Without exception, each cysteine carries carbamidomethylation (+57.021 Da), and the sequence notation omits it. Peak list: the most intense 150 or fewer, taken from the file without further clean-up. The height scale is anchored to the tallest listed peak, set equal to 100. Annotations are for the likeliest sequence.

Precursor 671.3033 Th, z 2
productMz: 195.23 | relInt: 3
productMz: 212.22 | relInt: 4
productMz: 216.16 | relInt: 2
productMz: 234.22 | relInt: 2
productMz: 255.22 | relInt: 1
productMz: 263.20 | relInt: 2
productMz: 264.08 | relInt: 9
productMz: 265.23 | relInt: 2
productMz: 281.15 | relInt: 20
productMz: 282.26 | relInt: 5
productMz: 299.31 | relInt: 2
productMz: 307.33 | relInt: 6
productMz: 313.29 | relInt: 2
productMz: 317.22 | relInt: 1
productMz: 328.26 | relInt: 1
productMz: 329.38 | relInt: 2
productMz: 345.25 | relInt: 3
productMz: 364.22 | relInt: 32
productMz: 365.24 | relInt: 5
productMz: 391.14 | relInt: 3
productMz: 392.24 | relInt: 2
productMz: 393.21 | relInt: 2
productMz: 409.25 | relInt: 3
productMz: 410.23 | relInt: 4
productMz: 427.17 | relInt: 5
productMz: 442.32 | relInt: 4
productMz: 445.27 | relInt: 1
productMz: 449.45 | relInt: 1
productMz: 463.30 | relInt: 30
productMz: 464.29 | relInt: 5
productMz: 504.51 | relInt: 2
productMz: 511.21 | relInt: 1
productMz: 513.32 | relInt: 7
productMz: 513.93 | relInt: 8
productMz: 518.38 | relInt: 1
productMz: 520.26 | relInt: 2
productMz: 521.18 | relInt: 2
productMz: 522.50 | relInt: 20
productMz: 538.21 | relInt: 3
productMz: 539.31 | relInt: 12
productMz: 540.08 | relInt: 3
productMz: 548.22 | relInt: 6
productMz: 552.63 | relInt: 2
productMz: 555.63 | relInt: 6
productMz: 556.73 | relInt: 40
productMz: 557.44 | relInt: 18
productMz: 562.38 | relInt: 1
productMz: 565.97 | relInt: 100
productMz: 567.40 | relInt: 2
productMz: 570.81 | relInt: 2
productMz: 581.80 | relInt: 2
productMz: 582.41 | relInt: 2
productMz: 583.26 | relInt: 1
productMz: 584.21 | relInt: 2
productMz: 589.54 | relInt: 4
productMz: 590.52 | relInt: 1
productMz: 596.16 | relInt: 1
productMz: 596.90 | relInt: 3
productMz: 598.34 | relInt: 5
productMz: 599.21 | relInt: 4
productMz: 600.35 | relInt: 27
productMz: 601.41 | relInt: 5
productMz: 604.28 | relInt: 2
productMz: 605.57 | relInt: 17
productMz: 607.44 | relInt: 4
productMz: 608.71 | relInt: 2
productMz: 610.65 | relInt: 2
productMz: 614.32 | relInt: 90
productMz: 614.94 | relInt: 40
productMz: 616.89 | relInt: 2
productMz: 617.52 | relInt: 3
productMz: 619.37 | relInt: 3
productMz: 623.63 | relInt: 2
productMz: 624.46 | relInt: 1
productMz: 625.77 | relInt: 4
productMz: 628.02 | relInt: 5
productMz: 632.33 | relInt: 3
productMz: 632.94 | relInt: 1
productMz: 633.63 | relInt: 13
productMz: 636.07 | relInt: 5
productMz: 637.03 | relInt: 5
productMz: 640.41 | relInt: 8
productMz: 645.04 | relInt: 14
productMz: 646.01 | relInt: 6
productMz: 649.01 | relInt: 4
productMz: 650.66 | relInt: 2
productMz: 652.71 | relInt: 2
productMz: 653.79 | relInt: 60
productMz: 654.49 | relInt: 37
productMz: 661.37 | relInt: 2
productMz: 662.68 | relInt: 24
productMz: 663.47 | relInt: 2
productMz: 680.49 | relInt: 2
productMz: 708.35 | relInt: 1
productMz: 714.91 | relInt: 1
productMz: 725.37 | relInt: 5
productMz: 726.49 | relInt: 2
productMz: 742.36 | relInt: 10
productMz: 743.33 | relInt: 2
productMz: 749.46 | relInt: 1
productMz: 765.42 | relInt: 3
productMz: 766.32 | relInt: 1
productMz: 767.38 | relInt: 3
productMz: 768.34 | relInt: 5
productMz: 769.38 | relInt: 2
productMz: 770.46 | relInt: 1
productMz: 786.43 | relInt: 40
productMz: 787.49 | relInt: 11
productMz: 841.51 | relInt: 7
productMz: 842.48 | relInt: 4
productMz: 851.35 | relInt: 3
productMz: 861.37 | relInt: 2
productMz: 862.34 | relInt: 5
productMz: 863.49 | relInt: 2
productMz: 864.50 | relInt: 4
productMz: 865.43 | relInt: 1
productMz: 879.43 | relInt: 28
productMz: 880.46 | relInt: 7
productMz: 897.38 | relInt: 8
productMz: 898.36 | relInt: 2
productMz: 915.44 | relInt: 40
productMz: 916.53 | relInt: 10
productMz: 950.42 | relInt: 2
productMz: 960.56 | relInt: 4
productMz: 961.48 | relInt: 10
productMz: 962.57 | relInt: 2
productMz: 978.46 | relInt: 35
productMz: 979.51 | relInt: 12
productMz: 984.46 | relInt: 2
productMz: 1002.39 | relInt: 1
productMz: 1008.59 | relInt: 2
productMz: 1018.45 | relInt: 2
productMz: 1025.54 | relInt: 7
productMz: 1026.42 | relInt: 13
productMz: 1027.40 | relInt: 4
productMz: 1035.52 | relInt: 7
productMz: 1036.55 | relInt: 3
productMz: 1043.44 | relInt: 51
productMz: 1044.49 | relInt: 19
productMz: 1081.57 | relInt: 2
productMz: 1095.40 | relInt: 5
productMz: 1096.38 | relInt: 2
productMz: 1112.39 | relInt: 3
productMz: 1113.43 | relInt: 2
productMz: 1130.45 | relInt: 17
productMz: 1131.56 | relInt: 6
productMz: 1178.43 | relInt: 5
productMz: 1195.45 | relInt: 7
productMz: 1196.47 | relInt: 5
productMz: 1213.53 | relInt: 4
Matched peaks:
565.97 y9(2+)
614.32 y10(2+)
1043.44 y8
786.43 y6
915.44 y7
978.46 b8
364.22 y3
463.30 y4
879.43 b7
600.35 y5
662.68 precursor-H2O(2+)
281.15 b3-H2O
522.50 y8(2+)
1044.49 y8 M+1
1130.45 y9
605.57 y10-H2O(2+)
1026.42 y8-NH3
539.31 b5-NH3
979.51 b8 M+1
787.49 y6 M+1
961.48 b8-NH3
916.53 y7 M+1
742.36 b6
1195.45 b10
1025.54 y8-H2O
1035.52 b9
880.46 b7 M+1
1131.56 y9 M+1
307.33 y2
1178.43 b10-NH3
1196.47 b10 M+1
601.41 y5 M+1
862.34 b7-NH3
725.37 b6-NH3
464.29 y4 M+1
365.24 y3 M+1
427.17 b4
1027.40 y8-NH3 M+1
212.22 b2
410.23 b4-NH3
960.56 b8-H2O
1036.55 b9 M+1
409.25 b4-H2O
538.21 b5-H2O
962.57 b8-NH3 M+1
299.31 b3
861.37 b7-H2O
863.49 b7-NH3 M+1
726.49 b6-NH3 M+1
743.33 b6 M+1
Best candidate: NPSQEWHVGCK (prob. 99%)
Molecular formula: C57H84N18O18S
Calculated monoisotopic mass: 1340.5932 Da
Precursor error: -0.8 ppm
Intensity explained: 62%
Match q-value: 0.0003
Neutral mass: 1340.592 Da
Stretches of unproven order: none

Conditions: Source organism: Oryza sativa. Sample conditions: material: undifferentiated cultured cells; extract: tryptic digest. Digestion enzyme: trypsin. Spectrometer: LTQ Orbitrap. Low-resolution MS/MS; allow 0.5 m/z on fragment masses.